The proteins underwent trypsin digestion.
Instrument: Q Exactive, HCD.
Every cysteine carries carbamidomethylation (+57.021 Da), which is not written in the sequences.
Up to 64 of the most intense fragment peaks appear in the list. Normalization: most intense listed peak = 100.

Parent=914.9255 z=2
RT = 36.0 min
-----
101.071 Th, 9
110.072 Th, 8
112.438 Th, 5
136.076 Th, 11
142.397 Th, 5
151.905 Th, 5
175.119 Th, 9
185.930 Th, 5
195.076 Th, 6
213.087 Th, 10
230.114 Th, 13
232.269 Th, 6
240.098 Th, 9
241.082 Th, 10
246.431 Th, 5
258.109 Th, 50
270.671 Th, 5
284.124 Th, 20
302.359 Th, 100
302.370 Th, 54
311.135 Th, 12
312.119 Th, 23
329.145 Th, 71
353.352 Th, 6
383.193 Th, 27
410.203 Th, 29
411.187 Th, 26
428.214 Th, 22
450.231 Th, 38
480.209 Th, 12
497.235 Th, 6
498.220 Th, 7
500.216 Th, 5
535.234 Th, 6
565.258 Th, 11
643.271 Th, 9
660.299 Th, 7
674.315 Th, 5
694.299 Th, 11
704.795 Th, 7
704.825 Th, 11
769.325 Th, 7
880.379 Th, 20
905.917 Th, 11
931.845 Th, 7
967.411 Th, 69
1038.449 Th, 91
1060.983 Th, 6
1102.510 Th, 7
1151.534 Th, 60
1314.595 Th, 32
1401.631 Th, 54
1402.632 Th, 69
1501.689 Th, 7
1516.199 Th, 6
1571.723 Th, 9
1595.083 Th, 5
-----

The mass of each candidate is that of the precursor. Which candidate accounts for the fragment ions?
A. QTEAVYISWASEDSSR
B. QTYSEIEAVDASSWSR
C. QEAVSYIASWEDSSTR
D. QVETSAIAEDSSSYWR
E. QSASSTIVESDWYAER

C.

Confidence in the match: 0.99
Matched peaks:
y9: 1038.449
b3: 329.145
y12 13C: 1402.632
y8: 967.411
y10: 1151.534
y12: 1401.631
b2: 258.109
y4: 450.231
y11: 1314.595
b4-18: 410.203
b4-17: 411.187
b3-17: 312.119
b4: 428.214
y7: 880.379
a2: 230.114
b3-18: 311.135
y6: 694.299
p-18^2+: 905.917
immonium Y: 136.076
y5: 565.258
b2-17: 241.082
a1: 101.071
y14: 1571.723
b2-18: 240.098
y1: 175.119
b6-18: 660.299
b5-17: 498.220
b5-18: 497.235